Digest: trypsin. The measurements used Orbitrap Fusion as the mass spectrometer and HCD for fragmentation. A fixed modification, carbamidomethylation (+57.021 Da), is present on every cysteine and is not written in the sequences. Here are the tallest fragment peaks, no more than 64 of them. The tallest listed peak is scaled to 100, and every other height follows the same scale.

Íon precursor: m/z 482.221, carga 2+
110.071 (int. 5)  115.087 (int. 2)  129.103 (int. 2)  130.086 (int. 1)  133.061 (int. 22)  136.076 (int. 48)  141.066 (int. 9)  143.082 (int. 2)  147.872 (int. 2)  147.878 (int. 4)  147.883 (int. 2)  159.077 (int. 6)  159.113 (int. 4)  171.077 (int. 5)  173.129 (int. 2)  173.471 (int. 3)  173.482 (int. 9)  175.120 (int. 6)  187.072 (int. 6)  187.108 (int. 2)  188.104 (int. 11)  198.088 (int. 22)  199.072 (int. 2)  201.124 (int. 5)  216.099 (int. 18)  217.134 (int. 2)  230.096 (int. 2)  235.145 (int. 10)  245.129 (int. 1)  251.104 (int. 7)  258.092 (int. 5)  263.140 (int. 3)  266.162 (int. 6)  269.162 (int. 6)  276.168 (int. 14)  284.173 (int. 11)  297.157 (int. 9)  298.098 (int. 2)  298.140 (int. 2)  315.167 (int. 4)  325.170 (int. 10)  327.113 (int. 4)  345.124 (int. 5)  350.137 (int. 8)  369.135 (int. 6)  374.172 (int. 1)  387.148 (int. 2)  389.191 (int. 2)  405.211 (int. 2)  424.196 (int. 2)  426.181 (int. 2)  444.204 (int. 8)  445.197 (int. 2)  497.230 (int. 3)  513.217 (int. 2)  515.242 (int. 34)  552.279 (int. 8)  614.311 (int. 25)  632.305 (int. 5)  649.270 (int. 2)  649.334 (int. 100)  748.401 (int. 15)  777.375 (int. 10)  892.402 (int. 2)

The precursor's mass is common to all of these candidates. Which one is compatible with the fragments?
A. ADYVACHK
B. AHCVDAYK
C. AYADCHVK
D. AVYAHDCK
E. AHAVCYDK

Choice A, ADYVACHK.

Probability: 99%
Peak labels: Imm-H at 110.071; y1-H2O+ at 129.103; y1-NH3+ at 130.086; Imm-Y at 136.076; a2+ at 159.077; b2+ at 187.072; y2-H2O+ at 266.162; y2+ at 284.173; b3+ at 350.137; internal ACH at 369.135; y6++ at 389.191; y3+ at 444.204; y4-H2O+ at 497.230; y4+ at 515.242; y5+ at 614.311; y6+ at 777.375; y7+ at 892.402